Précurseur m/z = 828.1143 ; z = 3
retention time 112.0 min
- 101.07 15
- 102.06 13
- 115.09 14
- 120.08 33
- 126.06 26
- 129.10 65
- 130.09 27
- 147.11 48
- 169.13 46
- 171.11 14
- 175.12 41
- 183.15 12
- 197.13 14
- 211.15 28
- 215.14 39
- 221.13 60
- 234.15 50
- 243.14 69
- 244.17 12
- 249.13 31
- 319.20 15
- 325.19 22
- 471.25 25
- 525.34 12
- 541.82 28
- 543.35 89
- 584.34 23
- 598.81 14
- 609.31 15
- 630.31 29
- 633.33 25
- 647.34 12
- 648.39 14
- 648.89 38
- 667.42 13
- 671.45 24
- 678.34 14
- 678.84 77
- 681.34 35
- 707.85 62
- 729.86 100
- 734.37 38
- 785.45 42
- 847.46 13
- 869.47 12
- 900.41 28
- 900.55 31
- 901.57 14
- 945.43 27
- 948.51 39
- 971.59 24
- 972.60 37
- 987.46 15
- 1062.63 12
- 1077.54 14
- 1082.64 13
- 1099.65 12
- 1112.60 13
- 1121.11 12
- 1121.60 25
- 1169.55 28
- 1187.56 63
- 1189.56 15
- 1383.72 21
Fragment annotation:
147.11 y1 +K
234.15 y2 +S
543.35 y5 +PLV
671.45 y6 +K
900.55 y8 +TQ
971.59 y9 +A
1099.65 y10 +Q
648.39 y12++ +PV
243.14 b2 +LE
900.41 b8
1187.56 b11 +SLS
129.10 y1-H2O
130.09 y1-NH3
525.34 y5-H2O
541.82 y10-NH3++
1169.55 b11-H2O
215.14 a2
325.19 PVQ internal
101.07 Imm-Q
102.06 Imm-E
ID: LEAEEGRN[+0.9840]SLSPVQATQKPLVSK
ID confidence: 0.90
Other contenders: -
Mods: deamidation on N8
Formula: C106H180N30O38
Precursor error: +5.5 ppm
Intensity explained: 37%
Organism: Homo sapiens
Measured neutral mass: 2481.321 Da
Order not shown by the fragments: L1-E2, A3-N8, S9-S11, P12-V13, T16-Q17, P19-V21

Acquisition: Sample organism: Homo sapiens. Recorded for this sample: material: cell line. Peptides were produced with trypsin as the protease. Ions fragmented via HCD.